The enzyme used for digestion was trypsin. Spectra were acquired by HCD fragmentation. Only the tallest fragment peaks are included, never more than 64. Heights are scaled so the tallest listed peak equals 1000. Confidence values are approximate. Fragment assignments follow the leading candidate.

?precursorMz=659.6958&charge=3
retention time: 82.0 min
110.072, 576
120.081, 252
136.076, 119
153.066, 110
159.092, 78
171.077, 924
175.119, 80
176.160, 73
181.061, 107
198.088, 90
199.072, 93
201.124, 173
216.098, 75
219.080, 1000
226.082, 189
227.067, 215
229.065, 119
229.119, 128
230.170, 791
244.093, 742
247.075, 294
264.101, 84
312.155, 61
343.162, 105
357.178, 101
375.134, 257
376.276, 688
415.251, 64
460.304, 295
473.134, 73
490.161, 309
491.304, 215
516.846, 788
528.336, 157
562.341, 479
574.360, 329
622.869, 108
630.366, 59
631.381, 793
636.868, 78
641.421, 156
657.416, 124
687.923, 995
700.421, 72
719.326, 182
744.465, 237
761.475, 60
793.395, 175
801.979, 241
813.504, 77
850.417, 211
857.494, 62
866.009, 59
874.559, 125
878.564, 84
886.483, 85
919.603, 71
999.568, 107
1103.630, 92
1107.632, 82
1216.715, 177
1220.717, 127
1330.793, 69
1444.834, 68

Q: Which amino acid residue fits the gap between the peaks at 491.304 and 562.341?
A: A gap of 71.037 fits alanine (A), residue mass 71.037.

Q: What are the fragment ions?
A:
  201.124 internal-DI-CO
  216.098 internal-QD-CO
  219.080 a(2)+
  229.065 b(2)-H2O+
  229.119 internal-DI
  230.170 tag ion
  244.093 internal-QD
  247.075 b(2)+
  343.162 internal-LND
  357.178 internal-QDI
  375.134 b(3)+
  376.276 y(1)+
  460.304 y(4)++
  473.134 b(4)-NH3+
  490.161 b(4)+
  491.304 y(2)+
  516.846 y(5)++
  562.341 y(3)+
  574.360 y(6)++
  622.869 y(7)-NH3++
  631.381 y(7)++
  657.416 internal-DLK[TMT6plex]A
  687.923 y(8)++
  700.421 internal-NDLK[TMT6plex]
  744.465 y(9)++
  801.979 y(10)++
  857.494 y(11)-NH3++
  866.009 y(11)++
  919.603 y(4)+

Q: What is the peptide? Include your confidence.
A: DMQDILNDLK[TMT6plex]ADK[TMT6plex]
How sure: 99%

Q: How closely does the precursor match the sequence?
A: The m/z calculates to 659.6958, so the error is +0.1 ppm.

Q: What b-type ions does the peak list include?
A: b2, b3 and b4.

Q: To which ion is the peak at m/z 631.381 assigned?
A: The signal at m/z 631.381 is annotated y(7)++: the last 7 residues (NDLKADK), charge 2+.